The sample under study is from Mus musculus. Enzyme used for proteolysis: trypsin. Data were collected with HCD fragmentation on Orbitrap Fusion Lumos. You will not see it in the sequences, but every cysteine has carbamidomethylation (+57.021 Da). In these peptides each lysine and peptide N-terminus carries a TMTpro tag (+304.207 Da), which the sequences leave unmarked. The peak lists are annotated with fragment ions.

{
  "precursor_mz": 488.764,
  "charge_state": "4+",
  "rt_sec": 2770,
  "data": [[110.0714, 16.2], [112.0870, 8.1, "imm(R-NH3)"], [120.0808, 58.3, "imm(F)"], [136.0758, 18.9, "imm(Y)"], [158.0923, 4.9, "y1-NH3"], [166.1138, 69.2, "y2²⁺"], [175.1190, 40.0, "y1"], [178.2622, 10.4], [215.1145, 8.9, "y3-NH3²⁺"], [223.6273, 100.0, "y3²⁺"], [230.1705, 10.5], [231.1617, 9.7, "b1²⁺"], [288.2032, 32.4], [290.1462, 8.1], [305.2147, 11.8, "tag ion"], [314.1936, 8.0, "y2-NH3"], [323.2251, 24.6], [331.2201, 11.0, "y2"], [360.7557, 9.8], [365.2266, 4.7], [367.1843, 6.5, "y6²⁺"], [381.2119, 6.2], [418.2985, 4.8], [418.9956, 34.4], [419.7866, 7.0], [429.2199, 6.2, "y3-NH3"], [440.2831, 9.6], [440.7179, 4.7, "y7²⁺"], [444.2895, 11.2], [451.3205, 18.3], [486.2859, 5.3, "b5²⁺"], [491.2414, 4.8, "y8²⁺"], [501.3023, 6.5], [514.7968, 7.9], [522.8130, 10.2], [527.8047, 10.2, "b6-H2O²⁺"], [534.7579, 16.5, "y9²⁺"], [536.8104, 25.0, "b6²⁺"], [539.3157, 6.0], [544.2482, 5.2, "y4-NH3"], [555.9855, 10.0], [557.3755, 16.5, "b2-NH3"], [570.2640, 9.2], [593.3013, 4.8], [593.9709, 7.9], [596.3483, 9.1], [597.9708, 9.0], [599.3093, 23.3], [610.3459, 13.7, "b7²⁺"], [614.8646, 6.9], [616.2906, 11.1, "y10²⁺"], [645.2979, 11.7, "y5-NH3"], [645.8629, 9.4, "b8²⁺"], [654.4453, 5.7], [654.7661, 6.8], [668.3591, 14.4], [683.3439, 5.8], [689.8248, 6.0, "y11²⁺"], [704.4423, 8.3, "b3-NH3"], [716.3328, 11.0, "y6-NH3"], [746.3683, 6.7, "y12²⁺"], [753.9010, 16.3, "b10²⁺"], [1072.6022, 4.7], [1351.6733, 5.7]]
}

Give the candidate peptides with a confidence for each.
RLFYSTFATDDRR
Confidence: 0.99

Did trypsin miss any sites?
2 (after R1 and R12).

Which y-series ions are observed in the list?
y1, y2, y3, y6, y7, y8, y9, y10, y11 and y12.

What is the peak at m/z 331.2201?
m/z 331.2201 is identified as y2, representing the last 2 residues (RR), charge 1+.